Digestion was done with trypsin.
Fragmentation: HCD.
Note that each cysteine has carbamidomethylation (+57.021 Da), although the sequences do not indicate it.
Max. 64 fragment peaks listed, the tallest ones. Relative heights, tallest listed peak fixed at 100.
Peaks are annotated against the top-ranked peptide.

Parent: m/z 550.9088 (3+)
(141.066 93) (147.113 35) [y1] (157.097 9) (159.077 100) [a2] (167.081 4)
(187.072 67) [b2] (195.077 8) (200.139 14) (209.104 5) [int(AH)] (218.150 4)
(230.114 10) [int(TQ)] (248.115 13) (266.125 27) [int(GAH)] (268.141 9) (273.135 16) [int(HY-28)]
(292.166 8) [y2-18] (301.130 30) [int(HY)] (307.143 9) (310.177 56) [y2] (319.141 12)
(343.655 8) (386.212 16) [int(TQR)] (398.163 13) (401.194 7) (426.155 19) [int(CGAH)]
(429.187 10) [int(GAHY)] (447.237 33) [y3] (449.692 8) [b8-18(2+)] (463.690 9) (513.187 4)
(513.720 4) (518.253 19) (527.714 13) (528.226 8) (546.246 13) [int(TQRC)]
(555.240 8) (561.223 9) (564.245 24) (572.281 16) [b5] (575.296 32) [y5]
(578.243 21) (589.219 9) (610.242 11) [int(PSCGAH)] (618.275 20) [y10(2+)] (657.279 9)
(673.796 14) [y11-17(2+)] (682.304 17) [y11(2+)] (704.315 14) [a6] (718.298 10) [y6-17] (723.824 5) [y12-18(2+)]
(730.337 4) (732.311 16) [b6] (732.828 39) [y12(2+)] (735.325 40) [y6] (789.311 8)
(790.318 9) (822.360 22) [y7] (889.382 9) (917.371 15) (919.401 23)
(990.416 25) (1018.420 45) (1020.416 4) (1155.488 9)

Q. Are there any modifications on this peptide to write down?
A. No, nothing to report.

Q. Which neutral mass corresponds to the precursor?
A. With 1.00728 as the proton mass, (m/z − 1.00728) × 3 = 1649.705 Da.

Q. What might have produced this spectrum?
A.
1. GETQRCPSCGAHYK (99%)